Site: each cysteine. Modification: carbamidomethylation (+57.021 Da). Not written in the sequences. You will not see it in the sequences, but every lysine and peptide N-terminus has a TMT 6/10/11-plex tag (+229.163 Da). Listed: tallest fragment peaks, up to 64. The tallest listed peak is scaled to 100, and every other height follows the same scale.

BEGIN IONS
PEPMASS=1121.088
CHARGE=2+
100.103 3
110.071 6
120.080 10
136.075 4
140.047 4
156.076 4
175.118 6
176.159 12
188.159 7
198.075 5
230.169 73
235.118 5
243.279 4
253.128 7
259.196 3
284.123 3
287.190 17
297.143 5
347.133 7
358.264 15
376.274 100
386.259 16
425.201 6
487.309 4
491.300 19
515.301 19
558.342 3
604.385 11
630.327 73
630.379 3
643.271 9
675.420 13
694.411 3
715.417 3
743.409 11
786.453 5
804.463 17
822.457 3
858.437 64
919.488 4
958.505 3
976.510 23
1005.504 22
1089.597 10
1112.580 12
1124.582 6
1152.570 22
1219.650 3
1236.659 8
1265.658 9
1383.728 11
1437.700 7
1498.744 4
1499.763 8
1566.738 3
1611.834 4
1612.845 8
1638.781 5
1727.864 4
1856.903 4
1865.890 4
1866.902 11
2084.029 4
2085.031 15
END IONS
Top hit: GVEDLDFFIGDEAIDK
Match probability: 99%
Modified residues: only the fixed ones
Chemical formula: C96[13C]8H159N19[15N]2O33
Calculated mass: 2240.1618 Da
Measured neutral mass: 2240.161 Da
Residues the ladder does not order: none
What each peak is: {"y1": 376.274, "intact tag": 230.169, "b4": 630.327, "b6": 858.437, "y7": 976.510, "b7": 1005.504, "b8": 1152.570, "y2": 491.300, "b3": 515.301, "b1": 287.190, "y5": 804.463, "b2": 386.259, "a2": 358.264, "y4": 675.420, "y10": 1383.728, "y3": 604.385, "b5": 743.409, "imm. F": 120.080, "y8": 1089.597, "b9": 1265.658, "y9": 1236.659, "b11": 1437.700, "a8": 1124.582, "y5-H2O": 786.453, "a3": 487.309, "y11": 1498.744, "y6": 919.488, "b15": 1865.890, "y12": 1611.834, "b12": 1566.738, "a5": 715.417, "a1": 259.196, "y7-H2O": 958.505}

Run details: Organism: Nematostella vectensis. The sample: material: decellularized mesoglea (extracellular matrix). The enzyme used for digestion was trypsin. Data acquired on Q Exactive.